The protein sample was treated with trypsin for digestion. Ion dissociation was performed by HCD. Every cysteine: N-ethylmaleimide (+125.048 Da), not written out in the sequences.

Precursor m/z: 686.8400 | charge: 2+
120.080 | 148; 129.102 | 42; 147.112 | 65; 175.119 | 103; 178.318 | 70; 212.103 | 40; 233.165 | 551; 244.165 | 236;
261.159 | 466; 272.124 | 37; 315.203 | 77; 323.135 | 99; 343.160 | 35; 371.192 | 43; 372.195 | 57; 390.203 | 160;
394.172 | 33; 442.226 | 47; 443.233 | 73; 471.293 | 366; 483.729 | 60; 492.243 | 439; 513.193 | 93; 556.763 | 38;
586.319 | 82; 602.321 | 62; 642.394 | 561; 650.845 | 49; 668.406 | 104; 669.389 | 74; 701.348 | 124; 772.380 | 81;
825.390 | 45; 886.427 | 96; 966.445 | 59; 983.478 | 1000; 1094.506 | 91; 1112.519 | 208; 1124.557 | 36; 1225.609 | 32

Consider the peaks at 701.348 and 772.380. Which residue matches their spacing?
Difference 71.032, in line with alanine (A) (residue mass 71.037).

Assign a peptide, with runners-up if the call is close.
#1 FLEPNADDPLNK	very strong, 99%

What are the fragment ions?
m/z 120.080: imm. F
m/z 129.102: y_1-H2O
m/z 147.112: y_1
m/z 212.103: int(PN)
m/z 233.165: a_2
m/z 261.159: b_2
m/z 372.195: b_3-H2O
m/z 390.203: b_3
m/z 471.293: y_4
m/z 483.729: y_9-NH3++
m/z 492.243: y_9++
m/z 513.193: int(PNADD)
m/z 556.763: y_10++
m/z 586.319: y_5
m/z 701.348: y_6
m/z 772.380: y_7
m/z 886.427: y_8
m/z 966.445: y_9-NH3
m/z 983.478: y_9
m/z 1094.506: b_10-H2O
m/z 1112.519: b_10
m/z 1225.609: y_11

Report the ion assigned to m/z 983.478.
m/z 983.478 represents y_9, namely the last 9 residues (PNADDPLNK), charge 1+.

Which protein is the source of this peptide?
NEDD8-conjugating enzyme UBC12 (Rt10032_c02g0615, A0A511K8B7, Rhodotorula toruloides), residues 130 to 141 (shared; other genes: 2).

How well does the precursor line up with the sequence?
A theoretical m/z of 686.8408 puts the error at -1.2 ppm.